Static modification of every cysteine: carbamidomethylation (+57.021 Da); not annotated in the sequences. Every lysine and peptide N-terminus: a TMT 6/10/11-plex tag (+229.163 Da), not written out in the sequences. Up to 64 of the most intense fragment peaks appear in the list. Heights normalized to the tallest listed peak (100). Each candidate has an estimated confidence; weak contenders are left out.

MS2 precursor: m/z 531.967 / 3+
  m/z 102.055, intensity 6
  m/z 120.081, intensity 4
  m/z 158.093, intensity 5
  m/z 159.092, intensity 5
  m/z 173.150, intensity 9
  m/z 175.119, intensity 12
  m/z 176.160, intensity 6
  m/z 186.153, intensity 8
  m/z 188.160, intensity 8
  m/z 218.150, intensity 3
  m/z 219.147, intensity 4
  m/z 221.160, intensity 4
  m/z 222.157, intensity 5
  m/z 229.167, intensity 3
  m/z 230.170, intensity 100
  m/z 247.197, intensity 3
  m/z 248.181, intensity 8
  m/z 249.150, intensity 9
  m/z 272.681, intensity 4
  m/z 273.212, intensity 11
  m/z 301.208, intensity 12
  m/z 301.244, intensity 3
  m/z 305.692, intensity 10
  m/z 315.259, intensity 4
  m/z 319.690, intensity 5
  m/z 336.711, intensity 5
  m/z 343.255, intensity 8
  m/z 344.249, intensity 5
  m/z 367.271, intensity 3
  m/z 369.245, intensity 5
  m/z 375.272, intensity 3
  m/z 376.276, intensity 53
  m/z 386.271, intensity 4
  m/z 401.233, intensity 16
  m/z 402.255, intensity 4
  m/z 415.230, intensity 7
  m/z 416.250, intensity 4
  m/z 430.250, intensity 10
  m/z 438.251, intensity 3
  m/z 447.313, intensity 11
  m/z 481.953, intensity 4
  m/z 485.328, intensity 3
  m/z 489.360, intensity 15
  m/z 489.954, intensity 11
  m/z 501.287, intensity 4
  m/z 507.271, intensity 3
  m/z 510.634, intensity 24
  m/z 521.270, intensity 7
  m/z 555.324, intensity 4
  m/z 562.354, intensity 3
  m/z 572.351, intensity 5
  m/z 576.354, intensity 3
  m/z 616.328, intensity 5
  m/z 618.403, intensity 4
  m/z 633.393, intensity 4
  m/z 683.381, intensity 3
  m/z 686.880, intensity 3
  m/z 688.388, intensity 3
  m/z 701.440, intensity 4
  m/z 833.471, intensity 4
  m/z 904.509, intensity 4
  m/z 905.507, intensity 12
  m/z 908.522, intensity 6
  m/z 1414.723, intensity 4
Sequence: RWQEM[+15.9949]EIK - 99%
Calculated mass: 1592.8750 Da
Explained intensity: 44%
Backbone bonds with an ion: 6 of 7
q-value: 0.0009
Measured neutral mass: 1592.879 Da
What each peak is: immonium E 102.055; immonium W 159.092; whole tag 230.170; y1 376.276; b1 386.271; b4 2+ 415.230; y2 489.360; prec-CH4SO 3+ 510.634; b2-NH3 555.324; b2 572.351; y3 618.403; b3-NH3 683.381; y4-CH4SO 701.440

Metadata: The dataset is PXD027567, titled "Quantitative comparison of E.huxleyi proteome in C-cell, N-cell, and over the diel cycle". Sample organism: Emiliania huxleyi. The protein sample was treated with trypsin for digestion. The mass spectrometer used was Q Exactive HF, with HCD as the fragmentation method.